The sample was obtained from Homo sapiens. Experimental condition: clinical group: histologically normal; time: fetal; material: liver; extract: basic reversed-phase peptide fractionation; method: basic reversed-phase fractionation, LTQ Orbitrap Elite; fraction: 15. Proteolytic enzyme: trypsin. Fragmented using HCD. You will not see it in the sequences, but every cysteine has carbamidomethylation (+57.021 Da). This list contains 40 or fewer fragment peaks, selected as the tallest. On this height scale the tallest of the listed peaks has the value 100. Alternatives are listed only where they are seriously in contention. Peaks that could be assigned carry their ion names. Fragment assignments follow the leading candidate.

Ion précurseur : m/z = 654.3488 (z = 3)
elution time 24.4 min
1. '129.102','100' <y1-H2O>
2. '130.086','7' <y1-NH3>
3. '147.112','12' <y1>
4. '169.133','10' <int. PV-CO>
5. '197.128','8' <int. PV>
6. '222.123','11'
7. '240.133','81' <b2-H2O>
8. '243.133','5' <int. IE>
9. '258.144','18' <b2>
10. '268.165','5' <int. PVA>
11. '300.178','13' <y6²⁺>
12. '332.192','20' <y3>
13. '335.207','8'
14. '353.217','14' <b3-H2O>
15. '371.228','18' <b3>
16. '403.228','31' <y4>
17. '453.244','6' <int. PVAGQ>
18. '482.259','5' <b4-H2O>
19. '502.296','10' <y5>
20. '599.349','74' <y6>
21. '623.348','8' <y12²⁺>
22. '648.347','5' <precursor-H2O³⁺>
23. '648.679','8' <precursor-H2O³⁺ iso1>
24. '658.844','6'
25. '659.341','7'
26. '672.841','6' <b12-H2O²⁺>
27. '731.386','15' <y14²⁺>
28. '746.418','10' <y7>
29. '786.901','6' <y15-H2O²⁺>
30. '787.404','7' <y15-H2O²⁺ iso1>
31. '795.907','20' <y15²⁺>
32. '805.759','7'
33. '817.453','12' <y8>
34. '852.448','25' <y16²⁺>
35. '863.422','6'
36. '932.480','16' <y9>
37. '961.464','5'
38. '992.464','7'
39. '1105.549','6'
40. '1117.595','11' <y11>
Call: EKIESEKGKDAFPVAGQK
Probability correct: 0.99
Other contenders: nothing close
Monoisotopic mass: 1960.0266 Da
Source protein: UV excision repair protein RAD23 homolog B (RAD23B, P54727)
Taxon: Homo sapiens
Precursor neutral mass: 1960.025 Da
Order not fixed by the main ion series: E1-K2, S5-E6, G8-K9, G16-Q17